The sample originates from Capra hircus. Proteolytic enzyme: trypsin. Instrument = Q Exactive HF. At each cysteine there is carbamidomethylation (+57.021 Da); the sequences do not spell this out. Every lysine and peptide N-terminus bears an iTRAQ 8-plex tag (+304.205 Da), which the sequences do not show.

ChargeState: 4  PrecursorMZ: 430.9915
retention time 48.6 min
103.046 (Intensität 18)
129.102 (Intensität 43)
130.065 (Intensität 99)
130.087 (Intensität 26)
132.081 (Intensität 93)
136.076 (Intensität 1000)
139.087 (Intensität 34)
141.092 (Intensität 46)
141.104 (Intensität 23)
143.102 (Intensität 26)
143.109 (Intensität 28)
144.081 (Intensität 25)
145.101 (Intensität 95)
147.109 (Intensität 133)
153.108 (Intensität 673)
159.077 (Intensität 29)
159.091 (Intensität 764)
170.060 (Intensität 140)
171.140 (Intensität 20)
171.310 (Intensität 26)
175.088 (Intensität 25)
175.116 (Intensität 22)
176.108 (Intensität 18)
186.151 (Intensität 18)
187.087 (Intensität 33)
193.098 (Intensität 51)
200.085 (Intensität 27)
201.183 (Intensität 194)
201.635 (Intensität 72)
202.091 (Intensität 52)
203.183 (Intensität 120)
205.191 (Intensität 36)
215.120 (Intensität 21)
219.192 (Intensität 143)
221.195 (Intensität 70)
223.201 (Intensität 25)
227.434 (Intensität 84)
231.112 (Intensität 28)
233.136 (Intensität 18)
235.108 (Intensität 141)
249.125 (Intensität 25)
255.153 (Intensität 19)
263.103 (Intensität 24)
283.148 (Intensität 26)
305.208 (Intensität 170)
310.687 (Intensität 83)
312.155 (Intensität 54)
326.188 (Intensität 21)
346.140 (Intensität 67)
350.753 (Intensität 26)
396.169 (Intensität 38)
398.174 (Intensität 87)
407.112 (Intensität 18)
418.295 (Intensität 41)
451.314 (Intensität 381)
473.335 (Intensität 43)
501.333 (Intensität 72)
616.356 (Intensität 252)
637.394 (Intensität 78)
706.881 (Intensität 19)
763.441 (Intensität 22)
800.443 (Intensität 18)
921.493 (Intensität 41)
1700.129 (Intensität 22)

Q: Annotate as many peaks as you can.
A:
- 451.314: y1
- 637.394: y2
- 501.333: b2
- 616.356: b3
- 921.493: b6
- 310.687: y2-NH3(2+)
- 473.335: a2
- 159.077: internal TG
- 235.108: internal DF-CO
- 263.103: internal DF
- 136.076: imm(Y)
- 159.091: imm(W)
- 305.208: tag ion

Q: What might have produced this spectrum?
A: PVDFTGYWK
Confidence: confident

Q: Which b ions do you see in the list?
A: b2, b3 and b6.